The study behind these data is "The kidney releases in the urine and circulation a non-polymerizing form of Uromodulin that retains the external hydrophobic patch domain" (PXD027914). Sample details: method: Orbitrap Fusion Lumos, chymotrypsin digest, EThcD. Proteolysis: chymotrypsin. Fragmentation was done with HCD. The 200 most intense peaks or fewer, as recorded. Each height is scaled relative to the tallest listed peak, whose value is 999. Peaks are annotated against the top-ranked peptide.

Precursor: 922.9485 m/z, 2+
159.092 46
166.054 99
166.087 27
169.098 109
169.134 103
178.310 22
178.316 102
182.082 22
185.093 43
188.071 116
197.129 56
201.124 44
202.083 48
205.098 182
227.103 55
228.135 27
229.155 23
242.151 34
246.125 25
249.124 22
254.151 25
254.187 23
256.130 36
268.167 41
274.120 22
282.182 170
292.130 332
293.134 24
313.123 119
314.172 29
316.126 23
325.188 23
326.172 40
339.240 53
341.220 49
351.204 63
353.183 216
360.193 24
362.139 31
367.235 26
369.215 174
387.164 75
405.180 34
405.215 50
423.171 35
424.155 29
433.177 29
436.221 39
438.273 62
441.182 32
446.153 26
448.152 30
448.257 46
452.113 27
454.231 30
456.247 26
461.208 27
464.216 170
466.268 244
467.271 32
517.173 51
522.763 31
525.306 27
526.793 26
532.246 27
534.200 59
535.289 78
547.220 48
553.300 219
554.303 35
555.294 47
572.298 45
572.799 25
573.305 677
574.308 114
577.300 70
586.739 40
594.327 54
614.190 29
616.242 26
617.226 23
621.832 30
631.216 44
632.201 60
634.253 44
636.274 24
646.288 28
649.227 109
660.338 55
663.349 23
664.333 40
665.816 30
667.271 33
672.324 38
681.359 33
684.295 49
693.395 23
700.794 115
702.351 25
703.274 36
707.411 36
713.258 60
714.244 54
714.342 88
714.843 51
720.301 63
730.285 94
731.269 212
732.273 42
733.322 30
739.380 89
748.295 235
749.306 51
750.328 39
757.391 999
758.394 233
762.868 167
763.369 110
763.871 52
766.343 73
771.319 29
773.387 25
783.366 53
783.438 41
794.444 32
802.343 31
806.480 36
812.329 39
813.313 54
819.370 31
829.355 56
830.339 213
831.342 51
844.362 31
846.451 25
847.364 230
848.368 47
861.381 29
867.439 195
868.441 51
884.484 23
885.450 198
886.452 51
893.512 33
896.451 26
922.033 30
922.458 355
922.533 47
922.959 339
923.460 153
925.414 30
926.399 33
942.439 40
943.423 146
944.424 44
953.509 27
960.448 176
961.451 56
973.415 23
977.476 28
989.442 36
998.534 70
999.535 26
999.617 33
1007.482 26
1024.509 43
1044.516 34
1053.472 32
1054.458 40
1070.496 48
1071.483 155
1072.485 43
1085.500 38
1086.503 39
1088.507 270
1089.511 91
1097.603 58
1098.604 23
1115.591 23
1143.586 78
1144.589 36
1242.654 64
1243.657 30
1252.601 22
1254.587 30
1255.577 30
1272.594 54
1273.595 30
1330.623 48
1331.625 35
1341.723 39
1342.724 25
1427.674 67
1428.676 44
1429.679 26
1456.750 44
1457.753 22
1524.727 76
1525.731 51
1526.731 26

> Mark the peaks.
205.098 y1, 292.130 y2, 405.215 y3, 573.305 y5, 660.338 y6, 757.391 y7, 885.450 y8, 998.534 y9, 1097.603 y10, 202.083 b2, 316.126 b3, 387.164 b4, 534.200 b5, 649.227 b6, 748.295 b7, 847.364 b8, 960.448 b9, 1088.507 b10, 1272.594 b12, 274.120 y2-H2O, 555.294 y5-H2O, 739.380 y7-H2O, 867.439 y8-H2O, 517.173 b5-NH3, 631.216 b6-H2O, 632.201 b6-NH3, 684.295 b7-CH4SO, 730.285 b7-H2O, 731.269 b7-NH3, 783.366 b8-CH4SO, 829.355 b8-H2O, 830.339 b8-NH3, 896.451 b9-CH4SO, 942.439 b9-H2O, 943.423 b9-NH3, 1024.509 b10-CH4SO, 1070.496 b10-H2O, 1071.483 b10-NH3, 1254.587 b12-H2O, 720.301 a7, 819.370 a8, 169.098 internal-PA, 185.093 internal-PS, 201.124 internal-LS, 242.151 internal-LQ, 256.130 internal-SPA, 282.182 internal-PAL, 314.172 internal-DVV, 341.220 internal-VLQ, 353.183 internal-PSPA, 362.139 internal-M(ox)DV, 369.215 internal-SPAL, 433.177 internal-AM(ox)DV, 438.273 internal-VLQP, 448.152 internal-NAM(ox)D, 461.208 internal-M(ox)DVV, 466.268 internal-PSPAL, 553.300 internal-PSPALS, 159.092 imm W, 293.134 y2 isotope, 467.271 internal-PSPAL isotope, 554.303 internal-PSPALS isotope, 574.308 y5 isotope, 732.273 b7-NH3 isotope, 758.394 y7 isotope, 831.342 b8-NH3 isotope, 848.368 b8 isotope, 868.441 y8-H2O isotope, 886.452 y8 isotope, 944.424 b9-NH3 isotope, 961.451 b9 isotope, 999.535 y9 isotope, 1072.485 b10-NH3 isotope, 1089.511 b10 isotope, 1098.604 y10 isotope, 1273.595 b12 isotope

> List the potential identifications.
NSNAM(ox)DVVLQPSPALSW
Assignment confidence: secure, 99%

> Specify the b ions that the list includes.
b2, b3, b4, b5, b6, b7, b8, b9, b10 and b12.

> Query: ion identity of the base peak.
The signal at m/z 757.391 corresponds to y7, namely the last 7 residues (PSPALSW), charge 1+.